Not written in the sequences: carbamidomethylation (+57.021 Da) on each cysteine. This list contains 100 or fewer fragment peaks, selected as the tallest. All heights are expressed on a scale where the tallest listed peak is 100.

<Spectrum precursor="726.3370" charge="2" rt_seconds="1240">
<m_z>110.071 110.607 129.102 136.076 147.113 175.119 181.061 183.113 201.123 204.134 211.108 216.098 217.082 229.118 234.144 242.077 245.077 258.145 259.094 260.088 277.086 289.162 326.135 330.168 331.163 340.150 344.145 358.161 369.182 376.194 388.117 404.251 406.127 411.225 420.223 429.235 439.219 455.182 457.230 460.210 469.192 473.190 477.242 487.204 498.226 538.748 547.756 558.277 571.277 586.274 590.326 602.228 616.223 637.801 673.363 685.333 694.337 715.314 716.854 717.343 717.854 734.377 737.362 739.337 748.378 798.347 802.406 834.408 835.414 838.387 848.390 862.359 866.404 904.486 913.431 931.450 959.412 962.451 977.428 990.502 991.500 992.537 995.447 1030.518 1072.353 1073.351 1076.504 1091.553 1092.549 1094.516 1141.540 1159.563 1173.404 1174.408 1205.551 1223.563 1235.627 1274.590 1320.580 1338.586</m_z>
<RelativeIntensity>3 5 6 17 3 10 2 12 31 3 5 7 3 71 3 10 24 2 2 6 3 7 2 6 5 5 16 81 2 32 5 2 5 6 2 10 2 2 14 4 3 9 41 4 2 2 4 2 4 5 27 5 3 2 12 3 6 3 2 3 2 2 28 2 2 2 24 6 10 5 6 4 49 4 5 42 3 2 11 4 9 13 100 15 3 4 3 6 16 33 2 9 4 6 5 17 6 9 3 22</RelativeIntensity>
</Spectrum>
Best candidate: IDEVEEM[Oxidation]LTSNR
Probability: 99%
Other contenders: -
Molecular formula: C58H98N16O25S
Calculated mass: 1450.6610 Da
Bond coverage: 11 of 11
Observed mass: 1450.659 Da
Fragment assignments: y8 995.447, b3 358.161, b2 229.118, y7 866.404, y8-CH4SO 931.450, y4 477.242, y9 1094.516, y3 376.194, a2 201.123, y6 737.362, y5 590.326, internal DE 245.077, y7-CH4SO 802.406, y11 1338.586, y10 1223.563, internal DEV 344.145, y9-CH4SO 1030.518, b4 457.230, y6-CH4SO 673.363, y8-H2O 977.428, y1 175.119, a4 429.235, y11-CH4SO 1274.590, internal DEVE 473.190, y10-CH4SO 1159.563, y2 289.162, a3 330.168, prec-CH4SO^2 694.337, y7-H2O 848.390, internal EEM[Oxidation]-H2O 388.117, y10-H2O 1205.551, internal EEM[Oxidation] 406.127, b5 586.274, b3-H2O 340.150, b2-H2O 211.108, y9^2 547.756, internal EVEE 487.204, y4-NH3 460.210, y9-H2O 1076.504, y11-H2O 1320.580, b6 715.314, internal DE-CO 217.082, internal EM[Oxidation] 277.086, b7-CH4SO 798.347, a5 558.277, internal EE 259.094, internal DEV-H2O 326.135, b4-H2O 439.219, y8^2 498.226, y6^2 369.182
Another precursor seems to contribute: DSGVTGVSQQAWSK/2 at m/z 725.35, with y1 147.113, y2 234.144, b3 260.088, y3 420.223, y7 834.408, y9 990.502, y10 1091.553

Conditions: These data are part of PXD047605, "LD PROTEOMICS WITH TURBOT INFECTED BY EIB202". Sampled organism(s): Scophthalmus maximus. Sample details: material: liver lipid droplets; time: 48 hours post-injection; treatment: PBS injection (control). The protein sample was treated with trypsin for digestion. Instrument: Q Exactive HF, HCD.